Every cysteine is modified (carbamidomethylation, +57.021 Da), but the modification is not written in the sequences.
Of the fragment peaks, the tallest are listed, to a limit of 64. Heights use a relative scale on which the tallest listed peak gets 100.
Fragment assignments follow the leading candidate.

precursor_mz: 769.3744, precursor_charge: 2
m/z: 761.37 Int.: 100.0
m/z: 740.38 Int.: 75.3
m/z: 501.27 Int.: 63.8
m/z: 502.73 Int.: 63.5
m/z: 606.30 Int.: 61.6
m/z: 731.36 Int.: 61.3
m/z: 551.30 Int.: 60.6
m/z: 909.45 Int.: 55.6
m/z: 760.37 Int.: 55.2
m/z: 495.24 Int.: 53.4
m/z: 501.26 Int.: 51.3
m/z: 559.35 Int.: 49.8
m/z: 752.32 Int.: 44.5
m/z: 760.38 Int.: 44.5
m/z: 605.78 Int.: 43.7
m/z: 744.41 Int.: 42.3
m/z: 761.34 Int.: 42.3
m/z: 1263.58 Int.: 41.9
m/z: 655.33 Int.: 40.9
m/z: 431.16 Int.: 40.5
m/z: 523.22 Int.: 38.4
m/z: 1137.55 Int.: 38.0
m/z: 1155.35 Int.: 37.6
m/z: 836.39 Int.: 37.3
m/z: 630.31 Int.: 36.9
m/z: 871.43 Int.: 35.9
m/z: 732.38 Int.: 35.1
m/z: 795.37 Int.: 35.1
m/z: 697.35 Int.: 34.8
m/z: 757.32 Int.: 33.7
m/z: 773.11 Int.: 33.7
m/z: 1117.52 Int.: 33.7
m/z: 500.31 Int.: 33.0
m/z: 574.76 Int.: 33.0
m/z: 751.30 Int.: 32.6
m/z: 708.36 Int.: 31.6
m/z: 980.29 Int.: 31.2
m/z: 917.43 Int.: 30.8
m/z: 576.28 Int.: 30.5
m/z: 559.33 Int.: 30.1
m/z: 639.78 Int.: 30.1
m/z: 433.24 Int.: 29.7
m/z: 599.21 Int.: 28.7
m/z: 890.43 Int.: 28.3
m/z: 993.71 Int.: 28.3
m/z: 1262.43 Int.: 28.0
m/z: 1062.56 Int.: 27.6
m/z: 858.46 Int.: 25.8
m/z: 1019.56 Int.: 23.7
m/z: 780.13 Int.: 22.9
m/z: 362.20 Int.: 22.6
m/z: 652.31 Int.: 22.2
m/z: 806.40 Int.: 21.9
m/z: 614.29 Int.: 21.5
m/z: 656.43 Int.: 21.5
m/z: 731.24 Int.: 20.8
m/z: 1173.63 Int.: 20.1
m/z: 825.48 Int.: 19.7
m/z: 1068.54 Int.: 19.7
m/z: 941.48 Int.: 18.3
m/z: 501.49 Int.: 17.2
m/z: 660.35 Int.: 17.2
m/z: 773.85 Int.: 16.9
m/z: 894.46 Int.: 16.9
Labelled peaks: y3 362.20; y4 433.24; y7 795.37; b5 501.27; b6 630.31; b9^2 502.73; b12 1263.58; y8-H2O 890.43; precursor-H2O^2 760.37
Top hit: KGDTVELTCTASQK, 99%
Mods: only the fixed ones; Molecular formula: C62H108N18O25S; Calculated monoisotopic mass: 1536.7454 Da; Share of listed intensity explained: 16%; Bonds covered: 7 of 13; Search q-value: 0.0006; Protein match: T-cell surface glycoprotein CD4 (CD4, P01730); Location: 33-46; Organism: Homo sapiens; Neutral mass: 1536.734 Da

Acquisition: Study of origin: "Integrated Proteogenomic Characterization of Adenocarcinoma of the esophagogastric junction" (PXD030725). Source species: Homo sapiens. Conditions of this sample: material: esophagogastric junction tissue. The digestion used trypsin. Measurements were performed with autoflex as the instrument.